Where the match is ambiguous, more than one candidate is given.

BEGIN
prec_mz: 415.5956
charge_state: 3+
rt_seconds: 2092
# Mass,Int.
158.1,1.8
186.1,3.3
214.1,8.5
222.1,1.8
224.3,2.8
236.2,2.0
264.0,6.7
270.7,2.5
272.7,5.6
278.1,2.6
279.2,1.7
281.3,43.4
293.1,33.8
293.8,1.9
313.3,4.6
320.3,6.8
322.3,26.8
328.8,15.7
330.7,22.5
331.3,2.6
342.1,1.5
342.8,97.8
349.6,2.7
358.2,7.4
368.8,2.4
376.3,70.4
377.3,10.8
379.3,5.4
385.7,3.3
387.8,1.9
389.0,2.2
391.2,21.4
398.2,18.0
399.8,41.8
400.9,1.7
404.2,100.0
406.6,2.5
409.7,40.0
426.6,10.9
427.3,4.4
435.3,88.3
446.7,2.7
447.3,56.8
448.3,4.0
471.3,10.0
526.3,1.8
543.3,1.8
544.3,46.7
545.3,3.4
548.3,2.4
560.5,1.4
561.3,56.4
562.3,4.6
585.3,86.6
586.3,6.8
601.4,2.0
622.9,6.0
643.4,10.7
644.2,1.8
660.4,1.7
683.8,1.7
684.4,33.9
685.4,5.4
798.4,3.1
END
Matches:
1. [TMT6plex]-QLNVNAK[TMT6plex] | 90%
Molecular formula: C49[13C]8H99N13[15N]2O15
Precursor mass error: -0.4 ppm
Intensity explained: 71%
Bonds covered: 5 of 6
Precursor neutral mass: 1243.765 Da
Order taken from the database: Q1-L2
Fragment annotation: 376.3 y1 +K[TMT6plex], 447.3 y2 +A, 224.3 y2++, 561.3 y3 +N, 281.3 y3++, 660.4 y4 +V, 330.7 y4++, 471.3 b2 +[TMT6plex]-QL, 585.3 b3 +N, 684.4 b4 +V, 342.8 b4++, 798.4 b5 +N, 399.8 b5++, 435.3 b6++ +A, 544.3 y3-NH3, 643.4 y4-NH3, 391.2 b5-H2O++ or b5-NH3++, 409.7 prec-H2O+++, 377.3 y1 M+1, 448.3 y2 M+1, 545.3 y3-NH3 M+1, 562.3 y3 M+1, 586.3 b3 M+1, 644.2 y4-NH3 M+1, 685.4 b4 M+1

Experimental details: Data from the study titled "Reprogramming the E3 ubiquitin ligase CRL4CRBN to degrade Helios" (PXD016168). This sample is of Homo sapiens origin. Proteolysis was carried out with trypsin. Tandem mass spectra were obtained on Orbitrap Fusion Lumos by means of CID fragmentation. Low-resolution MS/MS; allow 0.5 m/z on fragment masses.